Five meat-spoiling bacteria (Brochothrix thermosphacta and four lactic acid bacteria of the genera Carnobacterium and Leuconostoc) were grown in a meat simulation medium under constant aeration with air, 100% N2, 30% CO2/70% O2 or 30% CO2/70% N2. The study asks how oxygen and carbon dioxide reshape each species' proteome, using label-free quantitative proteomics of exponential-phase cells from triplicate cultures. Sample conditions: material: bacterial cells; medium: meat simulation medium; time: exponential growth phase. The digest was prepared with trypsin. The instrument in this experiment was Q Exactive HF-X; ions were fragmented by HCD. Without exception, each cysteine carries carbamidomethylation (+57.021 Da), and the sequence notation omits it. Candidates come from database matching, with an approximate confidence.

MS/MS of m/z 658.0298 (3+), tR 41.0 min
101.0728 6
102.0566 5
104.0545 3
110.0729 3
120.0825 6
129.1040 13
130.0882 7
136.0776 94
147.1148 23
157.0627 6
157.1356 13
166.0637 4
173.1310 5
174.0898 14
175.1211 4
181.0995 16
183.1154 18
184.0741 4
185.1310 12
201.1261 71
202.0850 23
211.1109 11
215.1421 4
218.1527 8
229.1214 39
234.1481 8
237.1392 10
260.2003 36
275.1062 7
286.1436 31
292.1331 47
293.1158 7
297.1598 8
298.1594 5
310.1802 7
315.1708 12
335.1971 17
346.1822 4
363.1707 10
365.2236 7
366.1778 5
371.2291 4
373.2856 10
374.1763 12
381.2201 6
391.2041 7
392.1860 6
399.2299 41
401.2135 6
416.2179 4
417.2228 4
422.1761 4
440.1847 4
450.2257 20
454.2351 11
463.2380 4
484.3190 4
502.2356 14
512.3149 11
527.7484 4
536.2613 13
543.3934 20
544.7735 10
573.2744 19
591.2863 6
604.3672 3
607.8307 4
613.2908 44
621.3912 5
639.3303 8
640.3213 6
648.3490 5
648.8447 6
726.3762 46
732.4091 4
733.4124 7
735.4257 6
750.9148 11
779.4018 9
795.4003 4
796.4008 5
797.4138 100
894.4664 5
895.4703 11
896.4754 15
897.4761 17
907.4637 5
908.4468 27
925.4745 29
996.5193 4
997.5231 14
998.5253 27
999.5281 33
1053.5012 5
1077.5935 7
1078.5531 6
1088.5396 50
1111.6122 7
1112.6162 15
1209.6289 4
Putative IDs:
  LAEGTPILVNGQPEKDYK	0.90
PTMs: none; Explained intensity: 16%; Species: Carnobacterium divergens; Measured neutral mass: 1971.068 Da
Ions assigned:
  147.1148 y1
  310.1802 y2
  779.4018 y6
  907.4637 y7
  454.2351 y7^2+
  750.9148 y13^2+
  894.4664 y16^2+
  185.1310 b2
  129.1040 y1-18
  130.0882 y1-17
  157.1356 a2
  101.0728 imm. Q
  102.0566 imm. E
  136.0776 imm. Y
Apparently also in the isolation window: EVYQALYDTSK (2+), giving b2 229.1214, y2 234.1481, y3 335.1971, b3 392.1860, y4 450.2257, b5 591.2863, y5 613.2908, y6 726.3762, y7 797.4138, y8 925.4745, y9 1088.5396